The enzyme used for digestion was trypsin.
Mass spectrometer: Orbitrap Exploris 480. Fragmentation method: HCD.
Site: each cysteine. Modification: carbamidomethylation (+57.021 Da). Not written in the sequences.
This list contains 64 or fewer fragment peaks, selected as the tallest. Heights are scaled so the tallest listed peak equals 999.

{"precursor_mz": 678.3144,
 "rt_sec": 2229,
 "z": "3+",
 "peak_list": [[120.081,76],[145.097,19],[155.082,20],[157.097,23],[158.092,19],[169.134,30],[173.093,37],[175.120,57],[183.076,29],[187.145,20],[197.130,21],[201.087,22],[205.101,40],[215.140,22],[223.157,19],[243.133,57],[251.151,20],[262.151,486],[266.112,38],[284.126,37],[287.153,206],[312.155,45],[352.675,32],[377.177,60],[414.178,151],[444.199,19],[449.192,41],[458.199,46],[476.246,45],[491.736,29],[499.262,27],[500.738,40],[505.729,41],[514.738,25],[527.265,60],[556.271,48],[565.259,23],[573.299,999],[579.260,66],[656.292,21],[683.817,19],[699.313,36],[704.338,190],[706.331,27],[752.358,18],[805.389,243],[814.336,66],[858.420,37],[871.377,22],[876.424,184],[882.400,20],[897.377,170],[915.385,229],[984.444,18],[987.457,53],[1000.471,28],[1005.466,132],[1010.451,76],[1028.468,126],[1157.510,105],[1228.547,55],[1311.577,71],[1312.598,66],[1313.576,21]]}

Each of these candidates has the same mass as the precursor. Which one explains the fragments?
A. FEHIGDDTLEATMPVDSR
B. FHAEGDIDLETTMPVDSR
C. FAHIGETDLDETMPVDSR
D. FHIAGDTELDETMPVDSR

Selected: A, FEHIGDDTLEATMPVDSR.

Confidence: 0.99
What each peak is: 120.081 = F immonium; 145.097 = int AT-CO; 155.082 = int AT-H2O; 158.092 = y1-NH3; 169.134 = int PV-CO; 173.093 = int AT; 175.120 = y1; 183.076 = int EA-H2O; 187.145 = int TL-CO; 197.130 = int PV; 201.087 = int EA; 215.140 = int TL; 223.157 = int HI-CO; 243.133 = int LE; 251.151 = int HI; 262.151 = y2; 287.153 = y5++; 312.155 = int PVD; 352.675 = y6++; 377.177 = y3; 414.178 = b3; 449.192 = b8-H2O++; 458.199 = b8++; 476.246 = y4; 505.729 = b9-H2O++; 514.738 = b9++; 527.265 = b4; 556.271 = y5-NH3; 573.299 = y5; 579.260 = b10++; 656.292 = b12-H2O++; 699.313 = b6; 704.338 = y6; 805.389 = y7; 814.336 = b7; 858.420 = y8-H2O; 876.424 = y8; 897.377 = b8-H2O; 915.385 = b8; 987.457 = y9-H2O; 1000.471 = a9; 1005.466 = y9; 1010.451 = b9-H2O; 1028.468 = b9; 1157.510 = b10; 1228.547 = b11; 1311.577 = b12-H2O